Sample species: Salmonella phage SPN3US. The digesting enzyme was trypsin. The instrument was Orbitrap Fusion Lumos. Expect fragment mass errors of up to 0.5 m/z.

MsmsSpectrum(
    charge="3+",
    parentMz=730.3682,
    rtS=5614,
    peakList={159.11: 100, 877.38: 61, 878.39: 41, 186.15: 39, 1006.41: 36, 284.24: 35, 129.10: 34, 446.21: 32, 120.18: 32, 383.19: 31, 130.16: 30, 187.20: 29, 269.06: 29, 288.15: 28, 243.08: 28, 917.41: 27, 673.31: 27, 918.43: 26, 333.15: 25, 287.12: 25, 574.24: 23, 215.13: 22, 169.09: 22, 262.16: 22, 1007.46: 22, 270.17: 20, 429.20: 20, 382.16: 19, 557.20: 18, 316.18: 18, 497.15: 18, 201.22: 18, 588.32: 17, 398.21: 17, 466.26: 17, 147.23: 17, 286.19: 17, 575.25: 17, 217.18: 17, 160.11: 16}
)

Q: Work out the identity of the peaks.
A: 120.18 imm F, 129.10 y(1)-H2O, 159.11 imm W, 169.09 b(2)-NH3, 186.15 b(2), 262.16 y(2), 269.06 b(3)-H2O, 287.12 b(3), 316.18 y(3)-NH3, 333.15 y(3), 382.16 b(4)-H2O, 383.19 b(4)-NH3, 429.20 y(4)-NH3, 446.21 y(4), 497.15 b(5)-NH3, 557.20 y(5)-NH3, 574.24 y(5), 673.31 y(6), 877.38 y(8), 878.39 y(8) M+1, 1006.41 y(9), 1007.46 y(9) M+1

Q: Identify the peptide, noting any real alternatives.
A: GQTINPGEVTWEGFVQLADK
Confidence in the match: very strong